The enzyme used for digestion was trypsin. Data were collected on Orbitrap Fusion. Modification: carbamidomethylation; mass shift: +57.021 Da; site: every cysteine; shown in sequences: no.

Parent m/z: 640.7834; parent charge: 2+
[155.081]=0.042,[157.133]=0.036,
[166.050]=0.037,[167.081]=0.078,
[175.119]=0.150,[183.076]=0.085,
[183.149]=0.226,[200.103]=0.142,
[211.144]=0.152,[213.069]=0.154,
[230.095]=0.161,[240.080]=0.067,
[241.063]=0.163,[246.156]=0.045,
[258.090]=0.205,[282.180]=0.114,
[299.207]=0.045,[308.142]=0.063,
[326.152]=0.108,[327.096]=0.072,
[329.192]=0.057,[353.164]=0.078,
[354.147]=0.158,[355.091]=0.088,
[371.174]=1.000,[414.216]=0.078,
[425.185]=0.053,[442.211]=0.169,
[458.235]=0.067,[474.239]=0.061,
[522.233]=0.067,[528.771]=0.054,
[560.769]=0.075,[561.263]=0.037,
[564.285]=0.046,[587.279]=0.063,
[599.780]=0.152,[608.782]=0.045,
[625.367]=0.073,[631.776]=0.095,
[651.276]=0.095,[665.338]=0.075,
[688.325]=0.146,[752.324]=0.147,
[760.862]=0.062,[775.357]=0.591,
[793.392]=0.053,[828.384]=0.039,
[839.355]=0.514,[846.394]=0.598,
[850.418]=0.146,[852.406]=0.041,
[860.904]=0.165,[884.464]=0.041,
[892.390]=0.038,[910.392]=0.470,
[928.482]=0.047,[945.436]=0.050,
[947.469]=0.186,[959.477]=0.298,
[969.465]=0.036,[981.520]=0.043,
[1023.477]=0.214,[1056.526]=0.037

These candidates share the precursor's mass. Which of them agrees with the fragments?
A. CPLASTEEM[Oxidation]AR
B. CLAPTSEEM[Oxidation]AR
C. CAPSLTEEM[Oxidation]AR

Candidate A, CPLASTEEM[Oxidation]AR. Matches among the b and y ions: 12 for A, 7 for B and 6 for C.

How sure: 99%
Ion assignments:
* 175.119 = y1
* 183.149 = int(PL-CO)
* 211.144 = int(PL)
* 230.095 = a2
* 240.080 = b2-H2O
* 246.156 = y2
* 258.090 = b2
* 282.180 = int(PLA)
* 329.192 = y3-CH4SO
* 353.164 = b3-H2O
* 371.174 = b3
* 414.216 = a4
* 442.211 = b4
* 458.235 = y4-CH4SO
* 522.233 = y4
* 528.771 = y10-CH4SO²⁺
* 560.769 = y10²⁺
* 587.279 = y5-CH4SO
* 608.782 = parent-CH4SO²⁺
* 631.776 = parent-H2O²⁺
* 651.276 = y5
* 688.325 = y6-CH4SO
* 752.324 = y6
* 775.357 = y7-CH4SO
* 839.355 = y7
* 846.394 = y8-CH4SO
* 892.390 = y8-H2O
* 910.392 = y8
* 959.477 = y9-CH4SO
* 1023.477 = y9
* 1056.526 = y10-CH4SO
Probable co-eluting peptide: AQAESRDNTPGGATFNGAR (3+, m/z 640.64): b2 200.103, y5 564.285, y6 665.338, y8 793.392, y9 850.418, y10 947.469